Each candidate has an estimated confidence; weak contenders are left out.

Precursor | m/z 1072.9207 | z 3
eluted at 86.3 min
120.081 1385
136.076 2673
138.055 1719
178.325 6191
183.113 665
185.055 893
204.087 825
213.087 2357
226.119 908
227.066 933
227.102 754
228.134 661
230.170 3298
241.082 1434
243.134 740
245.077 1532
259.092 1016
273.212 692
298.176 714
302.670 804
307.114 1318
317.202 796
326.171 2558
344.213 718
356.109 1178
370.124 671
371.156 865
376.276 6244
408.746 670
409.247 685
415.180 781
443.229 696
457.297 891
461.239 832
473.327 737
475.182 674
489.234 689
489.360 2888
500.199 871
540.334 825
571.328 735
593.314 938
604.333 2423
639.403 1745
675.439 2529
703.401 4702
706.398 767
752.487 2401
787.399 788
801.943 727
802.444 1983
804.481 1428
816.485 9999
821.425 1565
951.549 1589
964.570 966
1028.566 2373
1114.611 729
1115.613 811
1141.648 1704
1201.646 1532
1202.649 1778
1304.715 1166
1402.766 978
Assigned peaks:
376.276	y1
489.360	y2
675.439	y3
804.481	y4
951.549	y5
1114.611	y6
1201.646	y7
344.213	b1
457.297	b2
604.333	b3
703.401	b4
816.485	b5
1028.566	b7
1141.648	b8
1304.715	b9
540.334	b3-CH4SO
639.403	b4-CH4SO
752.487	b5-CH4SO
964.570	b7-CH4SO
213.087	int(PD)
228.134	int(LN)
326.171	int(IPD)
489.234	int(PDLY)
120.081	F immonium
136.076	Y immonium
230.170	tag ion
1115.613	y6 isotope
1202.649	y7 isotope
Candidate: [+229.1629]-NIM[+15.9949]VIPDLYLNAGGVTVSYFEWLK[+229.1629]
Probability correct: 0.99
Lower-ranked matches: nothing close
Formula: C146[13C]8H236N30[15N]2O40S
Precursor error: +1.7 ppm
From protein: Glutamate dehydrogenase 1, mitochondrial (Glud1, P26443)
Protein positions: 421-444
Taxon: Mus musculus
Neutral mass: 3215.740 Da
Order not fixed by the main ion series: P6-D7, L10-V17

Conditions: Sample: Mus musculus. The sample: strain: C57BL/6J; material: quadriceps muscle; extract: TiO2 phosphopeptide enrichment (acetyl-lysine flow-through); sex: male; mixed groups: young, aged, aged + Corylin, pooled reference. Digestion enzyme: trypsin. The instrument in this experiment was Orbitrap Fusion Lumos.